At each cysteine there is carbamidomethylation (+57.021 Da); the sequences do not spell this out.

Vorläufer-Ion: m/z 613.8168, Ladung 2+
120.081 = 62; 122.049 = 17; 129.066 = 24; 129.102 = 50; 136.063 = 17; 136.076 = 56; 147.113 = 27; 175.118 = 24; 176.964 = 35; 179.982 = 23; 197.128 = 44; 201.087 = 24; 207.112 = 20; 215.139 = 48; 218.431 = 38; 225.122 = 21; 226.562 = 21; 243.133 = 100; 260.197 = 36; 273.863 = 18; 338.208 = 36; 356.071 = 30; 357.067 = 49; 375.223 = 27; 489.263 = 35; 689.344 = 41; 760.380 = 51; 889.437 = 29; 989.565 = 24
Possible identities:
1. (-17.03)-QILEAAENDLK [confident]
Mods: cyclisation to pyroglutamate on the N-terminus | Elemental formula: C53H87N13O20 | Monoisotopic mass: 1225.6190 Da | Mass error: +0.0 ppm | Share of listed intensity explained: 41% | Backbone bonds with an ion: 8 of 10 | Observed mass: 1225.619 Da | Order not shown by the fragments: Q1-I2, A6-E7
Fragment assignments: 760.380 (y7) | 129.102 (y1-18) | 197.128 (a2) | 689.344 (y6) | 260.197 (y2) | 338.208 (b3) | 489.263 (y4) | 889.437 (y8) | 147.113 (y1) | 375.223 (y3) | 225.122 (b2) | 207.112 (b2-18)

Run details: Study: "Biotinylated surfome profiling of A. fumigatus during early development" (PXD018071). Organism of origin: Aspergillus fumigatus CEA10. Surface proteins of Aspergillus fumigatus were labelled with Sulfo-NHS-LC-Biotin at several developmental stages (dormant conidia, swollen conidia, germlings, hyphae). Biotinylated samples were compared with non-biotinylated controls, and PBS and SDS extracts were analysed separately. Conditions of this sample: strain: CEA10; extract: SDS buffer extract. Enzymatic digestion was performed using trypsin. The instrument in this experiment was Q Exactive HF.